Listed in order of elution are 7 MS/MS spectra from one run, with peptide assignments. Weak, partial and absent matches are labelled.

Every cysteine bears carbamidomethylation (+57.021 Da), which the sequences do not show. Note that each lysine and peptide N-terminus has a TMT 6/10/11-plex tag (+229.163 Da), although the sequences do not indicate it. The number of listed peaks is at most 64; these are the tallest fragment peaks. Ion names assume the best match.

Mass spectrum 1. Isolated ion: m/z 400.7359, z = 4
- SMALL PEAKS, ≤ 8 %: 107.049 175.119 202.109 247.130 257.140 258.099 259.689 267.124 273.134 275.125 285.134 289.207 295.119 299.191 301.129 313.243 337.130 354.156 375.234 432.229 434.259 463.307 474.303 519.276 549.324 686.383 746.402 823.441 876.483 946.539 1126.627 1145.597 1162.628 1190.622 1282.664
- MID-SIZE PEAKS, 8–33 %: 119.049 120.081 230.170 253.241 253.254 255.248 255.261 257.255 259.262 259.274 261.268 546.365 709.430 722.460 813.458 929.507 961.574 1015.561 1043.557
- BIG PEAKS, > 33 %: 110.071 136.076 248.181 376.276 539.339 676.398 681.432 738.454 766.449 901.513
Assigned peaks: nothing assigned
Sequence: unidentified

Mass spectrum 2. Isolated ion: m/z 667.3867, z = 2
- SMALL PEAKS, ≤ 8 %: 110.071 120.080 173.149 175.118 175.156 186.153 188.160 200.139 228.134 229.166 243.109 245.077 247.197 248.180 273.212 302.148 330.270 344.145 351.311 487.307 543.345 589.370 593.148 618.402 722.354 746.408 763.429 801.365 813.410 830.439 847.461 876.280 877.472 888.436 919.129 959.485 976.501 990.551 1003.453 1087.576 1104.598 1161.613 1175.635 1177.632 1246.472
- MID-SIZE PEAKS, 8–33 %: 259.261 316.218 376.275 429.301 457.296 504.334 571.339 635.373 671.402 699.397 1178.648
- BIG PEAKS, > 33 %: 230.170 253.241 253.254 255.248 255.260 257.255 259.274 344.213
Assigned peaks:
ion	m/z
y(1)+	376.275
y(2)+	504.334
y(3)+	635.373
y(4)+	763.429
y(5)+	877.472
y(6)+	990.551
b(1)+	344.213
b(2)+	457.296
b(3)+	571.339
b(4)+	699.397
b(5)+	830.439
y(2)-NH3+	487.307
y(4)-NH3+	746.408
b(5)-NH3+	813.410
a(1)+	316.218
a(2)+	429.301
a(3)+	543.345
a(4)+	671.402
tag ion	230.170
Sequence: NINQMQK
Certainty: 90%
Stretches of unproven order: none

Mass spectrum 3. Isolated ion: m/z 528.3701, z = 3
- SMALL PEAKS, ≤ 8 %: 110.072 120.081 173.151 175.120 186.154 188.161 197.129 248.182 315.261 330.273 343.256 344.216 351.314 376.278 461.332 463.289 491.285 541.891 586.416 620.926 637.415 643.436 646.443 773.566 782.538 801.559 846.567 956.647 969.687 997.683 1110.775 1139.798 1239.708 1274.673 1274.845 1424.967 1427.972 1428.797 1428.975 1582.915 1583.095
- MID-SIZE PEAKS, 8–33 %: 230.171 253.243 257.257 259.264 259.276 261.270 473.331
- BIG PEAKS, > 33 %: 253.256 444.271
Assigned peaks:
ion	m/z
y(1)+	376.278
y(2)+	473.331
y(3)+	586.416
y(5)+	782.538
y(6)+	1139.798
y(7)++	620.926
b(1)+	343.256
b(3)+	801.559
b(5)+	997.683
b(6)+	1110.775
a(1)+	315.261
a(3)+	773.566
a(5)+	969.687
prec+	1583.095
tag ion	230.171
Sequence: LTKPVLPK
Certainty: 90%
Stretches of unproven order: P4-V5

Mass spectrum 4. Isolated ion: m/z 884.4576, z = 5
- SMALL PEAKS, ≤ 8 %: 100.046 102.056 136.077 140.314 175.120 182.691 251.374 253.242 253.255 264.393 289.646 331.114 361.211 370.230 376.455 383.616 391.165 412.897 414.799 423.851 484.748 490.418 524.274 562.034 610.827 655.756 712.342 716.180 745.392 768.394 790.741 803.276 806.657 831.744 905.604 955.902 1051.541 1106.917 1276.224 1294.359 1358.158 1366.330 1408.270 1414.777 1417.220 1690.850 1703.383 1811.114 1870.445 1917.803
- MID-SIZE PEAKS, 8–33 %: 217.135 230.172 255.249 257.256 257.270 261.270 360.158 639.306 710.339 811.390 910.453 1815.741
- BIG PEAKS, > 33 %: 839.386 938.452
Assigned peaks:
ion	m/z
y(1)+	175.120
b(1)+	361.211
b(2)+	524.274
b(3)+	639.306
b(4)+	710.339
b(5)+	839.386
b(6)+	938.452
b(7)+	1051.541
b(25)-H2O++	1870.445
a(5)+	811.390
a(6)+	910.453
PFD internal	360.158
imm. E	102.056
imm. Y	136.077
tag ion	230.172
Sequence: MYDAEVIPFDYQYGKYELGYTYTMKGQTVTR
Certainty: 90%
Stretches of unproven order: P8-T30

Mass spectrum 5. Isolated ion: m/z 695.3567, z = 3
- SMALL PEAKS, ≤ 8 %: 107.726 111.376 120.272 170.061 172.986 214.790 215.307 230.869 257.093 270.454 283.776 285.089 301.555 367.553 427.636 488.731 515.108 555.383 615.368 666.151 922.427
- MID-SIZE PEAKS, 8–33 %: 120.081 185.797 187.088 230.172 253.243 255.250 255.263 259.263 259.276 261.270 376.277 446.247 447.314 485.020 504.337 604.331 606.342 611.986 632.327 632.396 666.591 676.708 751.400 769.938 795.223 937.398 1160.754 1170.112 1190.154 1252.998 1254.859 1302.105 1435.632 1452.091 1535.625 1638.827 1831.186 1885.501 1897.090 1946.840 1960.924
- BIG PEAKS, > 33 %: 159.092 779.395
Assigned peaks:
ion	m/z
y(1)+	376.277
y(2)+	447.314
y(3)+	504.337
y(4)+	632.396
y(10)+	1638.827
b(2)+	446.247
b(3)+	632.327
b(4)+	779.395
y(4)-NH3+	615.368
a(3)+	604.331
a(4)+	751.400
imm. F	120.081
imm. W	159.092
tag ion	230.172
Sequence: SEWFWWDWQGAK
Certainty: 98%
Stretches of unproven order: S1-E2, W5-W8

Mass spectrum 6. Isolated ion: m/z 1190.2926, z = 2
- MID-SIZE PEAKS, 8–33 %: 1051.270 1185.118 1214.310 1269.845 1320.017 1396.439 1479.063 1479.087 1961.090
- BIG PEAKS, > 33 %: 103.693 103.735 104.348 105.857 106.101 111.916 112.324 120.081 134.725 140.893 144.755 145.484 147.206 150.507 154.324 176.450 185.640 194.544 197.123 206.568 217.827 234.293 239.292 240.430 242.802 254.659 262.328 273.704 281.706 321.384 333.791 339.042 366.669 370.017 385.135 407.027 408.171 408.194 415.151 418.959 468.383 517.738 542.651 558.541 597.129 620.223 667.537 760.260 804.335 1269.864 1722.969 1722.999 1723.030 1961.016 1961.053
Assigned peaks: nothing assigned
Sequence: unidentified

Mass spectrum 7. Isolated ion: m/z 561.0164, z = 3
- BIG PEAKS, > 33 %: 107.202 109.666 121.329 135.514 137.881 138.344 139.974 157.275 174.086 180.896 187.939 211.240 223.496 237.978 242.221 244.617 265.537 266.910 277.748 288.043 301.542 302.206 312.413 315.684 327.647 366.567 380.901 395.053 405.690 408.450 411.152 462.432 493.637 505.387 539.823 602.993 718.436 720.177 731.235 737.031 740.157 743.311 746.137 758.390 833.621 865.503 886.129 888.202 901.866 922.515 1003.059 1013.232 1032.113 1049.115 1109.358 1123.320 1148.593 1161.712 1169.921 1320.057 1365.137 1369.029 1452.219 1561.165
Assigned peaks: nothing assigned
Sequence: none found

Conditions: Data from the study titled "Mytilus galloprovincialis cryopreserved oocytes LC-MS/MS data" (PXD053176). Species: Mytilus galloprovincialis. Sample details: material: oocytes; multiplexed conditions: seawater control, DMSO 1.5 M, ethylene glycol 1.5 M, each cryoprotectant with flash freezing or monitored slow freezing; fraction: 8. Proteins were proteolysed with trypsin. The peptides were measured on LTQ Orbitrap Elite.